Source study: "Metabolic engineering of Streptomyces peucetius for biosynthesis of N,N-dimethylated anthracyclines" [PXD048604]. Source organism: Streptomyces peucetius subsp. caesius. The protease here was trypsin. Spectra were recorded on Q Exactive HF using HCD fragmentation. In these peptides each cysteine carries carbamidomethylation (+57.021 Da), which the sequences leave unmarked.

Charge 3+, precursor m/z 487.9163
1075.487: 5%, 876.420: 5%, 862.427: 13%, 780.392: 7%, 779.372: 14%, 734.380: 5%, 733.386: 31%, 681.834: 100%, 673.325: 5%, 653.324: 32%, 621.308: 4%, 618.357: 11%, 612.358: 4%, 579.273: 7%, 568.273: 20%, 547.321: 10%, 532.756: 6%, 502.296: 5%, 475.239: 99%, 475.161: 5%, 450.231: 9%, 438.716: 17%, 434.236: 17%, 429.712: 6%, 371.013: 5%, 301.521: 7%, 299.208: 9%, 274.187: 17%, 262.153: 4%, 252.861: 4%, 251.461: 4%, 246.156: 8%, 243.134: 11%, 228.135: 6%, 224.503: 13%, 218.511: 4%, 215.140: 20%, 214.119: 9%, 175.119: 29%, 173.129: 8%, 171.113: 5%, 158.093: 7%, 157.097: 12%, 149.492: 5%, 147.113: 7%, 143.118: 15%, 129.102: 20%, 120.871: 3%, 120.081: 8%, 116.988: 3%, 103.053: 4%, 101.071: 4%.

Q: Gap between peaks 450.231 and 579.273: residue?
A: Between the peaks lies a gap of 129.042, matching glutamate (E), for which the residue mass is 129.043.

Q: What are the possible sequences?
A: VGGIADVRDETSSR (confidence 99%)

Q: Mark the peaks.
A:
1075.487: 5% [?], 876.420: 5% [?], 862.427: 13% [?], 780.392: 7% [?], 779.372: 14% [?], 734.380: 5% [?], 733.386: 31% [?], 681.834: 100% [y13++], 673.325: 5% [y13-NH3++], 653.324: 32% [y12++], 621.308: 4% [?], 618.357: 11% [?], 612.358: 4% [?], 579.273: 7% [y5], 568.273: 20% [y10++], 547.321: 10% [?], 532.756: 6% [y9++], 502.296: 5% [?], 475.239: 99% [y8++], 475.161: 5% [?], 450.231: 9% [y4], 438.716: 17% [?], 434.236: 17% [?], 429.712: 6% [?], 371.013: 5% [?], 301.521: 7% [?], 299.208: 9% [?], 274.187: 17% [?], 262.153: 4% [y2], 252.861: 4% [?], 251.461: 4% [?], 246.156: 8% [?], 243.134: 11% [?], 228.135: 6% [int GGI], 224.503: 13% [?], 218.511: 4% [?], 215.140: 20% [?], 214.119: 9% [b3], 175.119: 29% [y1], 173.129: 8% [?], 171.113: 5% [int GI], 158.093: 7% [y1-NH3], 157.097: 12% [b2], 149.492: 5% [?], 147.113: 7% [?], 143.118: 15% [int GI-CO], 129.102: 20% [a2], 120.871: 3% [?], 120.081: 8% [?], 116.988: 3% [?], 103.053: 4% [?], 101.071: 4% [?].